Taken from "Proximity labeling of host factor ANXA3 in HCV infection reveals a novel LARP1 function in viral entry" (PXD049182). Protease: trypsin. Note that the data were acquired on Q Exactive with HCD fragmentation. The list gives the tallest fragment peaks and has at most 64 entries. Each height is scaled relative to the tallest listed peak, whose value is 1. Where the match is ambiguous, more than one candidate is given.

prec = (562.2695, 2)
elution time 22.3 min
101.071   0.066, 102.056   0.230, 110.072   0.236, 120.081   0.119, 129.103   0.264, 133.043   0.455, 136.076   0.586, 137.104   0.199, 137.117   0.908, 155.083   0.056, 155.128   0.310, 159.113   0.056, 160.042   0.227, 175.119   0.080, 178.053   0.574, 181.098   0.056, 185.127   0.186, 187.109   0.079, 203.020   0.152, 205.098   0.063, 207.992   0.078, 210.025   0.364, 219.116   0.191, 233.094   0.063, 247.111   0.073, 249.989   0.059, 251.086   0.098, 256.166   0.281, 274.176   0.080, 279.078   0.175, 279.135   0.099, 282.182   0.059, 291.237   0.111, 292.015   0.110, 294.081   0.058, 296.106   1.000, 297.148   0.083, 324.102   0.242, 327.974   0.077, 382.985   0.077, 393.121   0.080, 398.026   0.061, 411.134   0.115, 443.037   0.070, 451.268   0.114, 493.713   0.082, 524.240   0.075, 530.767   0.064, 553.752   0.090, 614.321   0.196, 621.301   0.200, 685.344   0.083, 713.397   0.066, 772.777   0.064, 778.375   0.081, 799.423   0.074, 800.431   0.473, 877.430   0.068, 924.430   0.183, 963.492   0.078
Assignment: C(+57.02)YSVYC(+57.02)K(+8.01)K(+8.01) (0.99)
Modified residues: carbamidomethylation on C1, carbamidomethylation on C6, a heavy SILAC label on K7 and a heavy SILAC label on K8 | Elemental formula: C36[13C]12H74N8[15N]4O14S2 | Calculated monoisotopic mass: 1122.5173 Da | Share of listed intensity explained: 44% | Bonds covered: 6 of 7 | Protein: Hydroxymethylglutaryl-CoA synthase, cytoplasmic (HMGCS1, Q01581) | Location: 232-239 | Residues the ladder does not order: V4-Y5
Peak assignments: [(133.04, "a1"), (136.08, "imm(Y)"), (137.12, "y1-H2O"), (155.13, "y1"), (291.24, "y2"), (296.11, "a2"), (324.10, "b2"), (393.12, "b3-H2O"), (411.13, "b3"), (451.27, "y3"), (553.75, "prec-NH3++"), (713.40, "y5"), (800.43, "y6"), (963.49, "y7")]